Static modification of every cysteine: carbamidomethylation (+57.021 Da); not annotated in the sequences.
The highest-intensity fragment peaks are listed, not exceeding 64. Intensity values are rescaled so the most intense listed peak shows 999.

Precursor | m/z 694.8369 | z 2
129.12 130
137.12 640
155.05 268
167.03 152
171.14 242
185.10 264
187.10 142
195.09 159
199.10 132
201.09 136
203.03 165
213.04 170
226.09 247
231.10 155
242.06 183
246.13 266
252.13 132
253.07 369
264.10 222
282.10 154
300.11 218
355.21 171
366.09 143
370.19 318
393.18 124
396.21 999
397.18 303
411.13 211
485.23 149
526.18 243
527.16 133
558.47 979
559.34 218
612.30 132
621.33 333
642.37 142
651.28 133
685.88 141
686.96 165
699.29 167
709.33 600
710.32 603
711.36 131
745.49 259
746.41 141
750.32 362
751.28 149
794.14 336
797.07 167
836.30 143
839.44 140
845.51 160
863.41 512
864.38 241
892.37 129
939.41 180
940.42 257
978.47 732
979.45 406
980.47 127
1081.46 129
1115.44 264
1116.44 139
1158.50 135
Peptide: SWHDIEK(+8)DNAR(+10), very strong, 99%
Elemental formula: C46[13C]12H87N13[15N]6O20
Monoisotopic mass: 1387.6599 Da
Error: -0.5 ppm
Source protein: Protein transport protein Sec23B (SEC23B, Q15437)
Location: 314-324
Organism: Homo sapiens
Neutral mass: 1387.659 Da
Order not shown by the fragments: N9-A10
Assignments:
y1-H2O 167.03
y1 185.10
a2 246.13
y3 370.19
b3-H2O 393.18
b3 411.13
y4 485.23
b4 526.18
y9++ 558.47
y5 621.33
y10++ 651.28
parent-H2O++ 685.88
y6 750.32
y6 isotope 751.28
y7 863.41
y7 isotope 864.38
y8 978.47
y8 isotope 979.45
y9 or b9-H2O 1115.44

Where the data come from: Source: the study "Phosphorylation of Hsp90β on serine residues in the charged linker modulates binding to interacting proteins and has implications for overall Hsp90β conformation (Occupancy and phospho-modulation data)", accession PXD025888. The sample is from Homo sapiens. Acquisition was done on Orbitrap Fusion. Fragment masses are of low resolution, good to about 0.5 m/z.